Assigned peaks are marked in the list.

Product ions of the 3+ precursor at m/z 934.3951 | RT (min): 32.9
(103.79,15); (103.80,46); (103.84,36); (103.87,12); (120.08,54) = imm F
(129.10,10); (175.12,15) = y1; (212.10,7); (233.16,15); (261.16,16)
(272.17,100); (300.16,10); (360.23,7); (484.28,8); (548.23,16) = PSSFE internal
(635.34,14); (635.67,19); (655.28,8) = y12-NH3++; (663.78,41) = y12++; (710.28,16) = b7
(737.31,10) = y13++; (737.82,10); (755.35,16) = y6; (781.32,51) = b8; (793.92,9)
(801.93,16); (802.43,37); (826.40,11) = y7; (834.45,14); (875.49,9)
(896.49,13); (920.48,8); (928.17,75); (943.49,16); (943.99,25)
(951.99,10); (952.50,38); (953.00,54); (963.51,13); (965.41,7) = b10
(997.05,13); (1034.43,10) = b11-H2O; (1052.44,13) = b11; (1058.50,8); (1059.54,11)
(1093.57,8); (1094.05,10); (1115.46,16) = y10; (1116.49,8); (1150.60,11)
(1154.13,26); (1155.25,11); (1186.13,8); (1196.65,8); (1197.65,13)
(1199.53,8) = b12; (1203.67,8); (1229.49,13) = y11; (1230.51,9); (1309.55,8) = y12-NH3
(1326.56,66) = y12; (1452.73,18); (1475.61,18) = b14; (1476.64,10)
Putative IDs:
- HNGTNADAPSSFEFPNGCEAFNTSMR 90%
PTMs: none | Precursor error: +1.0 ppm | Intensity explained: 32% | Bond coverage: 12 of 25 | Protein: chitinase (Amuc_2164, B2UPU3) | Location: 123-148 | Neutral mass: 2800.163 Da
Probable co-eluting peptide: IGELALALDGKDGRGWRDTAIQSLSR, 3+, precursor 933.50. Ions: 300.16 [b3], 484.28 [b5], 875.49 [y8], 1196.65 [b12]

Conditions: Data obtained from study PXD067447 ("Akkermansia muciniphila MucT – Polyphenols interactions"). The origin of the sample is Akkermansia muciniphila ATCC BAA-835. Experimental condition: strain: MucT (ATCC BAA-835); material: cells; medium: basal medium; treatment: vehicle control; time: 12 h. Proteolytic enzyme: trypsin. Spectra were recorded on Orbitrap Exploris 480 using HCD fragmentation.